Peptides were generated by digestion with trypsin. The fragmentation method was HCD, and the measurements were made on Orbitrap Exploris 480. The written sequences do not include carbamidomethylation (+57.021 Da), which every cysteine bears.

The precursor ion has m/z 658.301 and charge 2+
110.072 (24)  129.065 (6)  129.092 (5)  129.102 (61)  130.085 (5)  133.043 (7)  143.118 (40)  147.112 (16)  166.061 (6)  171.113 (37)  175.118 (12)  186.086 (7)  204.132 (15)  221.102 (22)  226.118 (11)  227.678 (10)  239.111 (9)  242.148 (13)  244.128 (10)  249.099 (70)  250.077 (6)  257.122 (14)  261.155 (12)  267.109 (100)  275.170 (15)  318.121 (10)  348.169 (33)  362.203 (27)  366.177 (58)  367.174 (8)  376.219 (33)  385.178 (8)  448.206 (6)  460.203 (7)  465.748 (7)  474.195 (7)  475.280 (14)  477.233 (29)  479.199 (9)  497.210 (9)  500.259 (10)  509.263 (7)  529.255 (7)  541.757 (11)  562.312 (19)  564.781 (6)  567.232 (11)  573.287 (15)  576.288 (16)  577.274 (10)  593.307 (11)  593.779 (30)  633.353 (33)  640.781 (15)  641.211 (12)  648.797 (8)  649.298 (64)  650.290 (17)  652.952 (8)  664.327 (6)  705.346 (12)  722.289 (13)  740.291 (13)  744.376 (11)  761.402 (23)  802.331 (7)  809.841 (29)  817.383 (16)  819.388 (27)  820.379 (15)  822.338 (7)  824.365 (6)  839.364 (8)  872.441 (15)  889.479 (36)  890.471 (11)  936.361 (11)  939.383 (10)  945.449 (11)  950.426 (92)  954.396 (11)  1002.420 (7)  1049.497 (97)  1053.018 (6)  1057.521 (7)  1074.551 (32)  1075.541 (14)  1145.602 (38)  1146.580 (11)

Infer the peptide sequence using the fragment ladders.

Converting the precursor at m/z 658.301 (2+) to neutral mass gives 1314.587 Da.

y series | from C-terminus | start H2O + H+ (19.018):
y1 147.112: +128.094 = K
y2 261.155: +114.043 = N
y3 362.203: +101.048 = T
y4 477.233: +115.030 = D
y5 576.288: +99.055 = V
y6 705.346: +129.058 = E
y7 819.388: +114.042 = N
y8 950.426: +131.038 = M
y9 1049.497: +99.071 = V
MH+ exceeds the last y ion by 266.10, corresponding to a gap that could be E + H

b ions in order from the N-terminus, measured from a proton (1.007):
b2 267.109: +266.102 = a gap that could be E + H
b3 366.177: +99.068 = V
b4 497.210: +131.033 = M
b6 740.291: +243.081 = a gap that could be D + Q, or E + N, or G + W
b7 839.364: +99.073 = V
b8 954.396: +115.032 = D
Delta mass, final b ion to full peptide (MH+ minus water): 343.19 = a gap that this step does not resolve

That gives <gap 266.102>VMNEVDTNK; these steps do not settle the rest.

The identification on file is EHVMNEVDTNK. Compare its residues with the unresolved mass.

EH accounts for the 266.102 gap (calc. 266.102).
Calculated mass 1314.587 Da; observed 1314.587 Da.

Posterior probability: 0.99
Explained peaks: 110.072 = imm(H), 129.102 = y1-18, 130.085 = y1-17, 147.112 = y1, 239.111 = a2, 244.128 = y2-17, 249.099 = b2-18, 261.155 = y2, 267.109 = b2, 348.169 = b3-18, 362.203 = y3, 366.177 = b3, 460.203 = y4-17, 477.233 = y4, 479.199 = b4-18, 497.210 = b4, 576.288 = y5, 593.779 = y10(2+), 649.298 = prec-18(2+), 705.346 = y6, 722.289 = b6-18, 740.291 = b6, 819.388 = y7, 822.338 = b7-17, 839.364 = b7, 950.426 = y8, 954.396 = b8, 1049.497 = y9